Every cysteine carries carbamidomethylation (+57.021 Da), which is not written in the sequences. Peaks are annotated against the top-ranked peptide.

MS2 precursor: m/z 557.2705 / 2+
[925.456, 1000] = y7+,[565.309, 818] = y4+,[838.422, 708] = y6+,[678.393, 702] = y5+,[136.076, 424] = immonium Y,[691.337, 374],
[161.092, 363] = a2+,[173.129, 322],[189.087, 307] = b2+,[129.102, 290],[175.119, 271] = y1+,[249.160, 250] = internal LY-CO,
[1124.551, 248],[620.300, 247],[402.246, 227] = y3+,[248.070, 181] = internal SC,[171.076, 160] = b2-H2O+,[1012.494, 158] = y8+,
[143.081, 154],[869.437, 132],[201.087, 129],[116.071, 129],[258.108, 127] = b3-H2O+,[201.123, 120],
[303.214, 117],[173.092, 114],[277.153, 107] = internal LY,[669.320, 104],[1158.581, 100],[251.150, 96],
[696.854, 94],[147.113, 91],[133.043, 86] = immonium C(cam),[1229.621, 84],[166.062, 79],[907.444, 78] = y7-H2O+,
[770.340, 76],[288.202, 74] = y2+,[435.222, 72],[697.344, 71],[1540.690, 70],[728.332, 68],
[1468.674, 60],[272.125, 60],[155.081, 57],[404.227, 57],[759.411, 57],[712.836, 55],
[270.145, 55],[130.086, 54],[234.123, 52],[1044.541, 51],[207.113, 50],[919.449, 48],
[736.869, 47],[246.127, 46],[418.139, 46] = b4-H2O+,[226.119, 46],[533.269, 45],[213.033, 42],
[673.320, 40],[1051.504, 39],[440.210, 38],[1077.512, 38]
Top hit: TSSCLYNIR [99%]
Modifications: only the fixed ones
Mass error: -1.8 ppm
Share of listed intensity explained: 58%
Cleavages seen: 8 of 8
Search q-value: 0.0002
Protein's organism: Nematostella vectensis
Neutral mass: 1112.526 Da
Residues whose order the peaks leave open: none

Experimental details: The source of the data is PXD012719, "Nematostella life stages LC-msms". The biological source of the sample is Nematostella vectensis. Proteolysis was carried out with trypsin. Measurements were performed with Q Exactive as the instrument. Fragments with a clear isotope pattern were recalculated as singly charged ions.